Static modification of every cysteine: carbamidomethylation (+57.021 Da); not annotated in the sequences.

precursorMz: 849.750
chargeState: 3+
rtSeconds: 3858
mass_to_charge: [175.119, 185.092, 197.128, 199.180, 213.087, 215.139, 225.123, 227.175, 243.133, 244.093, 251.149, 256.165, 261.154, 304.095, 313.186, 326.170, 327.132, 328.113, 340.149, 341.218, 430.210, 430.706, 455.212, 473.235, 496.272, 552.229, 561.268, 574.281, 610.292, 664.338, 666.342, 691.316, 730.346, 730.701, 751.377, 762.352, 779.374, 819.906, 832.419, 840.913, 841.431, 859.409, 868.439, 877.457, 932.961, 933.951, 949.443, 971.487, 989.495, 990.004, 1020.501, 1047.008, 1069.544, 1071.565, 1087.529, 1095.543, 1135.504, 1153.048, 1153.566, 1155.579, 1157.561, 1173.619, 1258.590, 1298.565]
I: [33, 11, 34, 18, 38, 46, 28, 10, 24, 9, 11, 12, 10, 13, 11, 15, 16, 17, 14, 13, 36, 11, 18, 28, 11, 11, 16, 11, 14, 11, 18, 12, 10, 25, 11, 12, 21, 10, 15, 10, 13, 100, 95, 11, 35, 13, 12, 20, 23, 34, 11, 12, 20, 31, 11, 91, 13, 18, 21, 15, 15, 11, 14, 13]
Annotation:
y1 +R 175.119
y6 691.316
y7 +A 762.352
y8 +P 859.409
y8++ 430.210
y10 +PI 1069.544
y13++ +ERF 751.377
y14++ +H 819.906
y15++ +P 868.439
y16++ +E 932.961
y17++ +I 989.495
y18++ +D 1047.008
y19++ +P 1095.543
y20++ +D 1153.048
b2 +EL 243.133
b4 +DP 455.212
b2-H2O 225.123
b3-H2O 340.149
b5-H2O 552.229
b13-H2O++ 779.374
b18-NH3++ 1020.501
a2 215.139
int. DP-CO 185.092
int. DP 213.087
int. LDP 326.170
int. DPD 328.113
y17++ M+1 990.004
What it could be:
1. ELDPDIEPHERFPIPAAEMNAR | confident, 99%
Modified residues: none
Chemical formula: C111H171N31O36S
Intensity explained: 59%
Bond coverage: 13 of 21
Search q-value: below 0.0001
From protein: Lipoprotein (MXAN_4747, Q1D364)
Location: 425-446
Order taken from the database: E1-L2, E10-F12, P13-I14, A17-A21

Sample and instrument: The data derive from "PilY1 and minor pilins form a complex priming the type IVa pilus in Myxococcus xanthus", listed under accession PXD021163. The sample was taken from Myxococcus xanthus DK 1622. Sample conditions: strain: DK1622 derivative. Cleavage enzyme: trypsin. The mass spectrometer used for acquisition was Q Exactive.